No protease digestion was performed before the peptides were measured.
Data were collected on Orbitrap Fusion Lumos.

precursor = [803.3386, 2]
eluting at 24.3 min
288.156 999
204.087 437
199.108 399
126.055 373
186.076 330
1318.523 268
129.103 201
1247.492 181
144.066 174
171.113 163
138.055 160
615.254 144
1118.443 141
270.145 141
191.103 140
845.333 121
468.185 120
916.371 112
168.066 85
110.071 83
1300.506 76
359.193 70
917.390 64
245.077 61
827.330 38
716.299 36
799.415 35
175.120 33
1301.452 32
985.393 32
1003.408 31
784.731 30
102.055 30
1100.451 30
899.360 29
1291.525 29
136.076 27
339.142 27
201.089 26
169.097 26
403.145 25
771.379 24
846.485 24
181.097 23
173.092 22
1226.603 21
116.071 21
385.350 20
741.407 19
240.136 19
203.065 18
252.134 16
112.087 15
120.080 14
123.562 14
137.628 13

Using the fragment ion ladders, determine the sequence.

Precursor m/z 803.3386, charge 2+, neutral mass 1604.663 Da.

With water plus a proton (19.018) as the starting point, the y ladder from the C-terminus reads:
y2 191.103: +172.085 = a gap consistent with A + T
y3 288.156: +97.053 = P
y4 359.193: +71.037 = A
End of the y ladder to MH+: 1246.48 = a stretch that the mass alone does not identify

From the N-terminus, the b series, with one proton (1.007) as its origin:
b? 339.142: +338.135 = a stretch that the mass alone does not identify
b? 468.185: +129.043 = E
b? 615.254: +147.069 = F
b? 716.299: +101.045 = T
b? 845.333: +129.034 = E
b? 916.371: +71.038 = A
b? 1003.408: +87.037 = S
b? 1118.443: +115.035 = D
b? 1247.492: +129.049 = E
b? 1318.523: +71.031 = A
MH+ - H2O - last b ion: 269.14 = a stretch that the mass alone does not identify

Together the steps give [gap 338.135]EFTEASDEAP[gap 172.085], with each open stretch written as its mass.

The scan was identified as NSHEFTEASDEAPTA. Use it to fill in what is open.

338.135 Da is NSH, whose residues add up to 338.134.
172.085 Da is TA, whose residues add up to 172.085.
The peptide's calculated mass is 1604.659 Da.

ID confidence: confident, 99%
Assigned peaks: {"102.055": "imm E", "110.071": "imm H", "120.080": "imm F", "169.097": "int(AP)", "171.113": "int(PT-CO)", "173.092": "y2-H2O", "181.097": "int(PT-H2O)", "191.103": "y2", "199.108": "int(PT)", "201.089": "int(EA)", "203.065": "int(SD)", "245.077": "int(DE)", "270.145": "y3-H2O", "288.156": "y3", "339.142": "b3", "359.193": "y4", "403.145": "int(EASD)", "468.185": "b4", "615.254": "b5", "716.299": "b6", "827.330": "b7-H2O", "845.333": "b7", "899.360": "b8-NH3", "916.371": "b8", "985.393": "b9-H2O", "1003.408": "b9", "1118.443": "b10", "1247.492": "b11", "1300.506": "b12-H2O", "1318.523": "b12"}